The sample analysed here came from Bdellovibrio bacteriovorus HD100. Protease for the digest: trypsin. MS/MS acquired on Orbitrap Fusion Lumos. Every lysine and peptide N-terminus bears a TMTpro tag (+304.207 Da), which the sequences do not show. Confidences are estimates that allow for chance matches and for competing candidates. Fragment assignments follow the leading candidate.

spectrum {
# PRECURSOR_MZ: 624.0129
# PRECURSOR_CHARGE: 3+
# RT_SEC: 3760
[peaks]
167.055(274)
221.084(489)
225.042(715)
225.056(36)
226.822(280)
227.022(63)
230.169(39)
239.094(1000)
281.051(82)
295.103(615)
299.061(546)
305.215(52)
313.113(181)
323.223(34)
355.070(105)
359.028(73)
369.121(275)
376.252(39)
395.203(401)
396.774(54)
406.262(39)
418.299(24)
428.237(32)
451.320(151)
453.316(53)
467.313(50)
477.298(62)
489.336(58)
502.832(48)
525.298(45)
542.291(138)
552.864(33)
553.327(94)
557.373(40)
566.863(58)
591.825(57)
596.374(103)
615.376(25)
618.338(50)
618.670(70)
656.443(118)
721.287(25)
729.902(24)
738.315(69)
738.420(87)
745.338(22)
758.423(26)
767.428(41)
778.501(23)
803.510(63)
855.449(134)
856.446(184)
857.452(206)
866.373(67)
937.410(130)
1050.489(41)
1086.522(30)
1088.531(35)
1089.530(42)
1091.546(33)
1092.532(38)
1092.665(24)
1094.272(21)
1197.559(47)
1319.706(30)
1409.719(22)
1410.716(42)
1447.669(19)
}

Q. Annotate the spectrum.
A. y3 395.203, y8 937.410, b3-17 656.443, b10^2+ 738.420, prec-17^3+ isotope 618.670, y6 738.315, y7 866.373, b4-17 803.510, b7^2+ 566.863, whole tag 305.215, prec-17^3+ 618.338, b5^2+ 467.313, b6^2+ 502.832, y10 1197.559, y9 1050.489, b2-17 557.373, y6-17 721.287, b10-17^2+ 729.902, y12 1409.719

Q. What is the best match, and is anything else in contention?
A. RLVFLAQNNDGYR, firm

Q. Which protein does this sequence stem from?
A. DNA polymerase III subunit alpha (dnaE, Q6MLD4), residues 90 to 102.

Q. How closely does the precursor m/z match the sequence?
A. Theoretical m/z = 624.0133, thus error = -0.7 ppm.

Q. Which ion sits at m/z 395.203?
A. The annotation at m/z 395.203 is y3, which stands for the last 3 residues (GYR), charge 1+.